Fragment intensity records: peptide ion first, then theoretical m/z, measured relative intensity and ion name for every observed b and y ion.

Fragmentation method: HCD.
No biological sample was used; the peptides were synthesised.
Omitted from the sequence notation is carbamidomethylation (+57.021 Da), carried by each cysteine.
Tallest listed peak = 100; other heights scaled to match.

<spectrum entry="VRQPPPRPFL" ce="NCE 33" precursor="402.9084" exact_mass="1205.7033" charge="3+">
<peak_mz>132.102 192.621 241.148 256.177 279.170 289.674 363.719 376.223 384.235 416.251 464.777 481.288 532.324 538.312 554.325 629.377 726.430</peak_mz>
<I>8 6 3 21 3 2 2 6 100 10 4 4 5 8 2 76 16</I>
<assignment>"y(1)" "b(3)++" "b(4)++" "b(2)" "y(2)" "b(5)++" "y(6)++" "y(3)" "b(3)" "b(7)++" "b(8)++" "b(4)" "y(4)" "b(9)++" "y(9)++" "y(5)" "y(6)"</assignment>
</spectrum>

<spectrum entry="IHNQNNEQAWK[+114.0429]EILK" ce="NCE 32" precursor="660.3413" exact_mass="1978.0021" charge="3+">
<peak_mz>147.113 251.150 260.197 361.172 365.193 373.281 425.694 465.774 489.723 493.252 502.324 607.295 721.338 739.350 744.461 850.380 930.541 978.439 1001.578 1049.476 1129.636 1235.555 1372.722</peak_mz>
<I>51 73 44 21 22 15 55 22 7 22 52 28 50 8 81 54 100 24 99 34 25 9 10</I>
<assignment>"y(1)" "b(2)" "y(2)" "b(6)++" "b(3)" "y(3)" "b(7)++" "y(6)++" "b(8)++" "b(4)" "y(4)" "b(5)" "b(6)" "b(11)++" "y(5)" "b(7)" "y(6)" "b(8)" "y(7)" "b(9)" "y(8)" "b(10)" "y(10)"</assignment>
</spectrum>

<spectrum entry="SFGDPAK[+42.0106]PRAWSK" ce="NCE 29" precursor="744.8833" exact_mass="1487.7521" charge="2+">
<peak_mz>147.113 234.145 235.108 292.129 407.156 541.809 575.246 599.322 627.833 701.367 744.415 914.521 985.558 1082.611 1197.637 1254.659 1255.622</peak_mz>
<I>3 4 15 4 12 100 2 4 13 7 74 8 6 49 2 10 3</I>
<assignment>"y(1)" "y(2)" "b(2)" "b(3)" "b(4)" "y(9)++" "b(6)" "y(10)++" "y(11)++" "y(12)++" "y(6)" "y(7)" "y(8)" "y(9)" "y(10)" "y(11)" "b(11)"</assignment>
</spectrum>